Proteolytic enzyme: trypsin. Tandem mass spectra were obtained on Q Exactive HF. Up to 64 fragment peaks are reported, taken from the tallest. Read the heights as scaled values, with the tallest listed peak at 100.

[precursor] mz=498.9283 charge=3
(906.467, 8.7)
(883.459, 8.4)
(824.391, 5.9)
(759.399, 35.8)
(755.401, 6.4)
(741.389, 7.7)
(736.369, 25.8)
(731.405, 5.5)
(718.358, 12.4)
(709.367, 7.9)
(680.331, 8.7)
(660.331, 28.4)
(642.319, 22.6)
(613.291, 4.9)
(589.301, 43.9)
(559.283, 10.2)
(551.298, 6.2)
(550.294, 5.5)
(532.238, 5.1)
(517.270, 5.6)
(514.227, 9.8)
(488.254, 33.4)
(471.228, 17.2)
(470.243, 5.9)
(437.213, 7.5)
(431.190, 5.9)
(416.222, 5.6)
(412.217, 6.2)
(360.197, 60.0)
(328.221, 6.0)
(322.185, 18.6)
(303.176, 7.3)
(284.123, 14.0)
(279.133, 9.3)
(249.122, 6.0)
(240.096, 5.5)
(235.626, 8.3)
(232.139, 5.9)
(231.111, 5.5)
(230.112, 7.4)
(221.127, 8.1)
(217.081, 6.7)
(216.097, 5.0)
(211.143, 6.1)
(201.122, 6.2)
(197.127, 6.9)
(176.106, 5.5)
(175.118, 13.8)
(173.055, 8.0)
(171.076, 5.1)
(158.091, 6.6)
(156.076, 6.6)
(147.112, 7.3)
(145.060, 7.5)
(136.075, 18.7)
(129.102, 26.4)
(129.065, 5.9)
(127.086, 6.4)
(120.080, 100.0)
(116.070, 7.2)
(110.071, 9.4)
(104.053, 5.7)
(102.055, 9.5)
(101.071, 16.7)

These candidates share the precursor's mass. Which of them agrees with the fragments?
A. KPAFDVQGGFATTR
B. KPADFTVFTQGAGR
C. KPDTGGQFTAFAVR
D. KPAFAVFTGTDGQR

KPADFTVFTQGAGR, choice B. How many b and y ions does each candidate match? 3 for A, 12 for B, 1 for C and 3 for D.

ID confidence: 99%
Labelled peaks:
  120.080 imm F
  360.197 y4
  589.301 y6
  759.399 b7
  488.254 y5
  660.331 b6
  736.369 y7
  642.319 b6-18
  471.228 y5-17
  101.071 imm Q
  284.123 int PAD
  175.118 y1
  718.358 y7-18
  559.283 b5
  906.467 b8
  221.127 int FT-28
  741.389 b7-18
  230.112 int TQ
  303.176 y3
  158.091 y1-17
  412.217 b4
  201.122 int TV
  249.122 int FT
  129.065 int GA
  431.190 int PADF
  232.139 y2
  231.111 int FT-18
  731.405 a7
  532.238 int PADFT